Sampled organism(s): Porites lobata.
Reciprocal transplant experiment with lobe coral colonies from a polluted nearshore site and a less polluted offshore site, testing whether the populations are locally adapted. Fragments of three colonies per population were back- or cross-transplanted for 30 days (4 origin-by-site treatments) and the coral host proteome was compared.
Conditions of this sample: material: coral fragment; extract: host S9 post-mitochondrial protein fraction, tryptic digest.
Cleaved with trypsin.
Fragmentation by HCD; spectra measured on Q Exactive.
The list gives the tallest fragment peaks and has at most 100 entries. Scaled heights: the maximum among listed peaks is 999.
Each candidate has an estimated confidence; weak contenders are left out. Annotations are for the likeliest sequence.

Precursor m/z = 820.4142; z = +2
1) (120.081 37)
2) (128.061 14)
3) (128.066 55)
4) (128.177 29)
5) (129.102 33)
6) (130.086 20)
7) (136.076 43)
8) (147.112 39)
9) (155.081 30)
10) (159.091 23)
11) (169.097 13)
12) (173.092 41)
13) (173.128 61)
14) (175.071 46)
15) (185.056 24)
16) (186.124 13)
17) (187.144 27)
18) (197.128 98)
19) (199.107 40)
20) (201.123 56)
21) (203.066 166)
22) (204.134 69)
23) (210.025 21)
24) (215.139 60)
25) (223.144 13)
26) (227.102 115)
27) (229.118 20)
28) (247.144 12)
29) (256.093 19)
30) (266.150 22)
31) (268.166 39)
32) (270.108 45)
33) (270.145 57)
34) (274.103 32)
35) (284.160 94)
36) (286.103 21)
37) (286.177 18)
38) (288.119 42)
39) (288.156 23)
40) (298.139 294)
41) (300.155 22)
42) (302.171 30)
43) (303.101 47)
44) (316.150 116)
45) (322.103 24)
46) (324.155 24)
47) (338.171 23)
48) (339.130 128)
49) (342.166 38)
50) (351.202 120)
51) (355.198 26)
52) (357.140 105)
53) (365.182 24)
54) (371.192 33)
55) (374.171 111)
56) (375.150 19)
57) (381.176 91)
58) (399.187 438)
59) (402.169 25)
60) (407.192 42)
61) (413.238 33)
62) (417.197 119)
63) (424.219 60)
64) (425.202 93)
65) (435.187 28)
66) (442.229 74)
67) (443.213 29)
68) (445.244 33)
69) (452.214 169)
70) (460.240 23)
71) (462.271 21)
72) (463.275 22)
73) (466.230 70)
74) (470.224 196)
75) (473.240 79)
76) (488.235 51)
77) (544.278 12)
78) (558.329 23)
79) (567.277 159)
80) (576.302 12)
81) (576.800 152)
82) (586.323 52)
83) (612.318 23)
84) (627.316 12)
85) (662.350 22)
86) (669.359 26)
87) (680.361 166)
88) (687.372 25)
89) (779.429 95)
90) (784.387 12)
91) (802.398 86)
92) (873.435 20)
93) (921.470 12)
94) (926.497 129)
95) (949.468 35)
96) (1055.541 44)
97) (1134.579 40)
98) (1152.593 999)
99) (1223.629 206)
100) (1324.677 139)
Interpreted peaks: 147.112 [y1] | 204.134 [y2] | 351.202 [y3] | 466.230 [y4] | 567.277 [y5] | 680.361 [y6] | 779.429 [y7] | 926.497 [y8] | 1055.541 [y9] | 1152.593 [y10] | 576.800 [y10++] | 1223.629 [y11] | 612.318 [y11++] | 1324.677 [y12] | 203.066 [b2] | 316.150 [b3] | 417.197 [b4] | 488.235 [b5] | 129.102 [y1-H2O] | 130.086 [y1-NH3] | 186.124 [y2-H2O] | 662.350 [y6-H2O] | 1134.579 [y10-H2O] | 185.056 [b2-H2O] | 298.139 [b3-H2O] | 399.187 [b4-H2O] | 470.224 [b5-H2O] | 175.071 [a2] | 288.156 [a3] | 460.240 [a5] | 155.081 [internal TA-H2O] | 169.097 [internal AP] | 173.092 [internal TA] | 173.128 [internal SL-CO] | 187.144 [internal LT-CO] | 197.128 [internal LT-H2O] | 199.107 [internal PE-CO] | 201.123 [internal SL] | 215.139 [internal LT] | 227.102 [internal PE] | 247.144 [internal FV] | 268.166 [internal LTA-H2O] | 270.145 [internal TAP] | 284.160 [internal SLT-H2O] | 286.177 [internal LTA] | 302.171 [internal SLT] | 374.171 [internal PEF] | 473.240 [internal PEFV] | 586.323 [internal PEFVL] | 687.372 [internal PEFVLT] | 120.081 [F immonium]
Candidate sequences:
1. DSLTAPEFVLTDFGK	99%
Molecular formula: C75H114N16O25
Calculated monoisotopic mass: 1638.8141 Da
Error: -0.2 ppm
Intensity explained: 73%
Cleavages seen: 13 of 14
Protein: E1 ubiquitin-activating enzyme (PLOB_00023557, A0ABN8NMJ7)
Residues: 8-22